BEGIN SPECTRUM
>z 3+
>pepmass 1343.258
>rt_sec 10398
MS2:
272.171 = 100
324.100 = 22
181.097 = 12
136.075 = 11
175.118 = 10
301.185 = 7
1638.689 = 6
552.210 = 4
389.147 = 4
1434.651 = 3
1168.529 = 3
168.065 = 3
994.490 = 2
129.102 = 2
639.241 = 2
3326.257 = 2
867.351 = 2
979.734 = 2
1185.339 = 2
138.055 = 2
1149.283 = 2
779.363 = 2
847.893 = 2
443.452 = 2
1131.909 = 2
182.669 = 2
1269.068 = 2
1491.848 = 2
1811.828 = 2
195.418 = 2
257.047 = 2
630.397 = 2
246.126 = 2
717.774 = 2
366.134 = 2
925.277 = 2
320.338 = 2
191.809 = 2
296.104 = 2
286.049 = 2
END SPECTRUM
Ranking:
1. YC[Carbamidomethyl]LDSLDQDSFDTIHFFGNETSPGGNDFEIFADPR selected as M+1 (long shot)
2. YC[Carbamidomethyl]LDSLDQDSFDTIHFFGN[Deamidated]ETSPGGNDFEIFADPR (long shot)
3. YC[Carbamidomethyl]LDSLDQ[Deamidated]DSFDTIHFFGNETSPGGNDFEIFADPR (long shot)
Fragment ions, taking the likeliest candidate: 272.171 = y2 | 324.100 = b2 | 136.075 = immonium Y | 175.118 = y1 | 552.210 = b4 | 389.147 = C[Carbamidomethyl]LD internal | 1434.651 = y13 | 994.490 = y8 | 639.241 = b5 | 867.351 = b7 | 296.104 = a2

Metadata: Sample: Homo sapiens. Conditions of this sample: method: strong cation exchange fractionation; extract: strong cation exchange peptide fraction; fraction: SCX fraction 5. The digestion used trypsin. The experiment used HCD for fragmentation.